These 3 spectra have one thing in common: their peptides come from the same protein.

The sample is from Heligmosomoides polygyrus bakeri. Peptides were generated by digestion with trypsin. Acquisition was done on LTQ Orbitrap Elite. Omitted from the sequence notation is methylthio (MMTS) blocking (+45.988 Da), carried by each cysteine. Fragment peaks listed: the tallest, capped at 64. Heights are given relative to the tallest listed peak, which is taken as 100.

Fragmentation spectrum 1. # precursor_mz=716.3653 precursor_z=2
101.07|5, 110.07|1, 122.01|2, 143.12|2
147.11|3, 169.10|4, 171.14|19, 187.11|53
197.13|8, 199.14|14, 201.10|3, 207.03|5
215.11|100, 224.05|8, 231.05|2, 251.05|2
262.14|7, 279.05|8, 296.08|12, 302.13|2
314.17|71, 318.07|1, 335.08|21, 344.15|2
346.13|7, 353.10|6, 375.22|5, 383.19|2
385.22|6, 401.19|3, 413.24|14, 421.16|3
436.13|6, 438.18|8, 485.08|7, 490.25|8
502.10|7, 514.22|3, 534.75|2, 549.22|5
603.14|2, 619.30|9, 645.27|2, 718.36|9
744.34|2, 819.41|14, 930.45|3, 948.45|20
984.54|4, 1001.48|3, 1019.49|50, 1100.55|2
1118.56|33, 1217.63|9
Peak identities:
262.14	y2 +DK
375.22	y3 +I
490.25	y4 +D
619.30	y5 +E
718.36	y6 +V
819.41	y7 +T
948.45	y8 +E
1019.49	y9 +A
1118.56	y10 +V
1217.63	y11 +V
215.11	b2 +DV
314.17	b3 +V
413.24	b4 +V
930.45	y8-H2O
1001.48	y9-H2O
1100.55	y10-H2O
187.11	a2
199.14	internal VV
344.15	internal VED
Proposed peptides:
1. DVVVAETVEDIDK, 99%

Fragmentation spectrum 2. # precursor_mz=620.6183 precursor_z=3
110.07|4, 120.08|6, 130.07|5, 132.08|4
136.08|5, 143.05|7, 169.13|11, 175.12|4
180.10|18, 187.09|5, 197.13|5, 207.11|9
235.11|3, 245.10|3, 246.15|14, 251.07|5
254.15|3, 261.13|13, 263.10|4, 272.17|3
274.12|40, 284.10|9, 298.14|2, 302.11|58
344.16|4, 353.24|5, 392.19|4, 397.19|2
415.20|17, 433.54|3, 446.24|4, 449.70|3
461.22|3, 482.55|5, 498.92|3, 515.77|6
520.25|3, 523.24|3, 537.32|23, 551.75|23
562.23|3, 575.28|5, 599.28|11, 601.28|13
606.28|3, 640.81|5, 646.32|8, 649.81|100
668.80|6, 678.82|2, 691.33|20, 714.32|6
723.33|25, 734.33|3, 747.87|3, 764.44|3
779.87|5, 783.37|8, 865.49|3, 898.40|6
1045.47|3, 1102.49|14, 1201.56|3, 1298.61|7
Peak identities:
175.12	y1 +R
246.15	y2 +A
446.24	y4 +AE
575.28	y5 +E
646.32	y6 +A
783.37	y7 +H
392.19	y7²⁺
898.40	y8 +D
449.70	y8²⁺
1045.47	y9 +F
523.24	y9²⁺
1102.49	y10 +G
551.75	y10²⁺
1201.56	y11 +V
601.28	y11²⁺
1298.61	y12 +P
649.81	y12²⁺
723.33	y13²⁺ +M[Oxidation]
482.55	y13³⁺
779.87	y14²⁺ +I
520.25	y14³⁺
302.11	b2 +DW
415.20	b3 +I
562.23	b4 +M[Oxidation]
640.81	y12-H2O²⁺
691.33	y13-CH4SO²⁺
714.32	y13-H2O²⁺
747.87	y14-CH4SO²⁺
284.10	b2-H2O
397.19	b3-H2O
274.12	a2
599.28	precursor-CH4SO³⁺
197.13	internal PV
235.11	internal FD-CO
245.10	internal M[Oxidation]P
261.13	internal IM[Oxidation]
263.10	internal FD
344.16	internal M[Oxidation]PV
110.07	imm H
120.08	imm F
Proposed peptides:
1. DWIM[Oxidation]PVGFDHAEAEAR, 99%

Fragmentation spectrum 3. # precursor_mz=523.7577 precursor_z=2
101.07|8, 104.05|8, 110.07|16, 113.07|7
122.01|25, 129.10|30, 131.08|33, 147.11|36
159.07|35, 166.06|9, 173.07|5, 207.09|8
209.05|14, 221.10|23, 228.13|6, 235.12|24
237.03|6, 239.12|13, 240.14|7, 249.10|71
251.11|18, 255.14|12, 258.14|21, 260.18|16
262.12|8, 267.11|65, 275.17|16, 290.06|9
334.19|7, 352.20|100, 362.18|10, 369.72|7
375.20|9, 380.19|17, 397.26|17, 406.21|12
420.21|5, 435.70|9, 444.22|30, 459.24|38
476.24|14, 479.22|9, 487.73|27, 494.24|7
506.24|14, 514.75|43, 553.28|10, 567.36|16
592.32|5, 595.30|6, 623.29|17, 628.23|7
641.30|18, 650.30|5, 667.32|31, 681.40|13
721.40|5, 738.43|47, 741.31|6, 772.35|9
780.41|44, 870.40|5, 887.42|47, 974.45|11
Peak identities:
147.11	y1 +K
275.17	y2 +Q
406.21	y3 +M
553.28	y4 +F
667.32	y5 +N
780.41	y6 +I
459.24	y7²⁺ +H
267.11	b2 +EH
380.19	b3 +I
494.24	b4 +N
641.30	b5 +F
772.35	b6 +M
258.14	y2-NH3
650.30	y5-NH3
249.10	b2-H2O
362.18	b3-H2O
623.29	b5-H2O
352.20	a3
514.75	precursor-H2O²⁺
228.13	internal IN
262.12	internal NF
375.20	internal INF
104.05	imm M
110.07	imm H
Proposed peptides:
1. EHINFMQK, 99%

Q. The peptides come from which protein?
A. Reticulocalbin-3 (HPBE_LOCUS7240, A0A183FJM4).

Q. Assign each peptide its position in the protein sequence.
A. EHINFMQK (72-79), DVVVAETVEDIDK (140-152), DWIMPVGFDHAEAEAR (210-225).

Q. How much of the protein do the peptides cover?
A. Residues covered: 37; residues in the protein: 271; coverage: 14%.